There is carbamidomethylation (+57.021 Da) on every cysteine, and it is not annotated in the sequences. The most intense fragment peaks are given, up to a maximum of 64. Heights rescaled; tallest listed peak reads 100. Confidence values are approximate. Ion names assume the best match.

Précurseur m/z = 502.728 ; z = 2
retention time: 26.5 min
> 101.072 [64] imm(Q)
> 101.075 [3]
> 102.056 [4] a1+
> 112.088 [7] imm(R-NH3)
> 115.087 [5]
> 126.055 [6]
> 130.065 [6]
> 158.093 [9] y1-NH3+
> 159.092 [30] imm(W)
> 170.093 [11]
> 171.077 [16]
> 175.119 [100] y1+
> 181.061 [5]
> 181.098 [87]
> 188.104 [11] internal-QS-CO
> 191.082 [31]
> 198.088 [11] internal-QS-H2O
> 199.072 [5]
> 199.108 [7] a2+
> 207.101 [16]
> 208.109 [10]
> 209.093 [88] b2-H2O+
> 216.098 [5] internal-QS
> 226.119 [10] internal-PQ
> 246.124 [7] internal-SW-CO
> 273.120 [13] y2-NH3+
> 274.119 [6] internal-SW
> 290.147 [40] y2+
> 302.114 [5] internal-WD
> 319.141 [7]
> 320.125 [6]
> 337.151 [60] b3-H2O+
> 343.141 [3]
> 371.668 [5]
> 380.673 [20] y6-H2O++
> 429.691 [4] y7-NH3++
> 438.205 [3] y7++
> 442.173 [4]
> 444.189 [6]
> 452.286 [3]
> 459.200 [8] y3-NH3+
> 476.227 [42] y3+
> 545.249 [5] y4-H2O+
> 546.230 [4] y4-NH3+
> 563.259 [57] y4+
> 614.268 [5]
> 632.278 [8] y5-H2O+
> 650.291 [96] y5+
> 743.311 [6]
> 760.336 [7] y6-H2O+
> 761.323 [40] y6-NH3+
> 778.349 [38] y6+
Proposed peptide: EPQSSWDR [firm]
Modifications: none | Explained intensity: 77% | Cleavages seen: 7 of 7 | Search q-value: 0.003 | Protein match: Apolipoprotein A-I (APOA1, A0A9L0RR06) | Residues: 26-33 | Protein's organism: Equus caballus | Cleavage: one end was not made by the enzyme

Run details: Species: Equus caballus. Recorded for this sample: material: synovial fluid; digestion: Lys-C then trypsin. Digestion enzyme: trypsin. The instrument used was Q Exactive.